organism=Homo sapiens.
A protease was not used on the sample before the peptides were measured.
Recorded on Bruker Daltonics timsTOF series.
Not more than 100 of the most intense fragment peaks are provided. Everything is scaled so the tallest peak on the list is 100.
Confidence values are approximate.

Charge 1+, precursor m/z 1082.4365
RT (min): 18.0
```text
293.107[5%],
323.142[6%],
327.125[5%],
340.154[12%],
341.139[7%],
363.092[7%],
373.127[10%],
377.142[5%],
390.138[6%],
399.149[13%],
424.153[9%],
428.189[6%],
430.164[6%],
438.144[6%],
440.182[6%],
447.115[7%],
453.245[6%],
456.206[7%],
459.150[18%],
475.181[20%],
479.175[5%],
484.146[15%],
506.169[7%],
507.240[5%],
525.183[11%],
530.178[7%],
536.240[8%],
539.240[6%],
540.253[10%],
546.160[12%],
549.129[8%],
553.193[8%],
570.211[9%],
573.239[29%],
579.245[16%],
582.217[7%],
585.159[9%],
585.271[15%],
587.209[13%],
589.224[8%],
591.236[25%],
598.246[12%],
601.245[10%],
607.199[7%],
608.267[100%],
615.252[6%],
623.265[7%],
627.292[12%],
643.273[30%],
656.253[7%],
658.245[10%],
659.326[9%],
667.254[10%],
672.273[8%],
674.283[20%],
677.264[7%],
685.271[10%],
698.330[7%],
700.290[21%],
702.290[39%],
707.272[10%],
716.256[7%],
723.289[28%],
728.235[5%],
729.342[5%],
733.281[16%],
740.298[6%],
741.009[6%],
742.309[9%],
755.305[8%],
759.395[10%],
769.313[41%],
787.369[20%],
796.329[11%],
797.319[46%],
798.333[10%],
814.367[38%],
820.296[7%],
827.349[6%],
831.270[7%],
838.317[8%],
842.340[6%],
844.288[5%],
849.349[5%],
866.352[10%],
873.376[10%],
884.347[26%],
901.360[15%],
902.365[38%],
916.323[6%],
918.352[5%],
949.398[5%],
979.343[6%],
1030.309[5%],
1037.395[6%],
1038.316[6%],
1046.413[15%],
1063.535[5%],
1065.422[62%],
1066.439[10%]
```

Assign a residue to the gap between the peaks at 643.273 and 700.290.
Delta = 57.017; match: glycine (G) (residue mass 57.021).

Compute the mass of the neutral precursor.
The m/z less the proton mass (1.00728), all multiplied by 1, is 1081.429 Da.

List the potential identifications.
1. IMDDPAGNSY (0.99)

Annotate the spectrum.
340.154: int PAGN, 341.139: int DPAG, 399.149: int DDPA, 440.182: y4+, 459.150: int MDDP, 475.181: b4+, 591.236: y6-NH3+, 608.267: y6+, 643.273: b6+, 700.290: b7+, 723.289: y7+, 796.329: b8-H2O+, 797.319: b8-NH3+, 798.333: b8-NH3+ isotope, 820.296: y8-H2O+, 838.317: y8+, 873.376: a9+, 884.347: b9-NH3+, 901.360: b9+, 1065.422: parent-NH3+, 1066.439: parent-NH3+ isotope

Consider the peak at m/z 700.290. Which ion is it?
The signal at m/z 700.290 is annotated b7+: the first 7 residues (IMDDPAG), charge 1+.

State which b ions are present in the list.
b4, b6, b7 and b9.

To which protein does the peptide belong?
Zinc finger protein ZPR1 (ZPR1, O75312), residues 404 to 413.

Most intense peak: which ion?
The annotation at m/z 608.267 is y6+, which stands for the last 6 residues (PAGNSY), charge 1+.